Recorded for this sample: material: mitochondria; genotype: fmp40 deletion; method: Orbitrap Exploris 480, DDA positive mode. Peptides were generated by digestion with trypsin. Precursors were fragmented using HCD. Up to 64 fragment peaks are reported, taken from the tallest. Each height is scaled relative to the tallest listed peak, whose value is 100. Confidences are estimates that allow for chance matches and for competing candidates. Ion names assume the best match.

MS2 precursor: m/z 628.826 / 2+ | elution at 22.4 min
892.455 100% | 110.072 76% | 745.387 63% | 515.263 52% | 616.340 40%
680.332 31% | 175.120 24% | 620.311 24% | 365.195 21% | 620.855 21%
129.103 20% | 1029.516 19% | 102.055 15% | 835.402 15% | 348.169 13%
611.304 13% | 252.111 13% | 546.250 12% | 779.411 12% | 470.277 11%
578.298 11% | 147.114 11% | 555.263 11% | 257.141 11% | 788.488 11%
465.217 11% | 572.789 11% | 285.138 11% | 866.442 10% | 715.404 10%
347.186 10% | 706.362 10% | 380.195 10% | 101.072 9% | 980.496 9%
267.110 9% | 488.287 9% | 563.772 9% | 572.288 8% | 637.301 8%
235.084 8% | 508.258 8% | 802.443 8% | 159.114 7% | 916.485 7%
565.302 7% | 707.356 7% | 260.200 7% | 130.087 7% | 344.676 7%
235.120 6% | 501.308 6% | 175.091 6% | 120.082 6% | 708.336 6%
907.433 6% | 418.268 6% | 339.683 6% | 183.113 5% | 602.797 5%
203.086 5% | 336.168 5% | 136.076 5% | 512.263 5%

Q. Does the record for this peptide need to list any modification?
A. None.

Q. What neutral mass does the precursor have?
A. Take the m/z, subtract 1.00728, multiply what remains by 2, and you get 1255.637 Da.

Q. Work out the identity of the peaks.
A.
m/z 175.120: y(1) +R
m/z 488.287: y(4) +AIE
m/z 616.340: y(5) +Q
m/z 745.387: y(6) +E
m/z 892.455: y(7) +F
m/z 1029.516: y(8) +H
m/z 515.263: y(8) 2+
m/z 572.288: y(9) 2+ +N
m/z 365.195: b(3) +LNH
m/z 512.263: b(4) +F
m/z 470.277: y(4)-H2O
m/z 563.772: y(9)-NH3 2+
m/z 347.186: b(3)-H2O
m/z 348.169: b(3)-NH3
m/z 620.311: parent-NH3 2+
m/z 252.111: internal NH
m/z 257.141: internal HF-CO
m/z 285.138: internal HF
m/z 101.072: imm Q
m/z 102.055: imm E
m/z 110.072: imm H
m/z 120.082: imm F
m/z 572.789: y(9) 2+ isotope

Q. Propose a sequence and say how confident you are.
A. LNHFEQAIER (prob. 0.99)
Probable co-eluting peptide: TPHEIQEANSVDM[Oxidation]SALK/3 at m/z 629.31, with y(1) 147.114, y(2) 260.200, b(3) 336.168, y(4) 418.268, y(5) 565.302, b(5) 578.298, y(6) 680.332, b(7) 835.402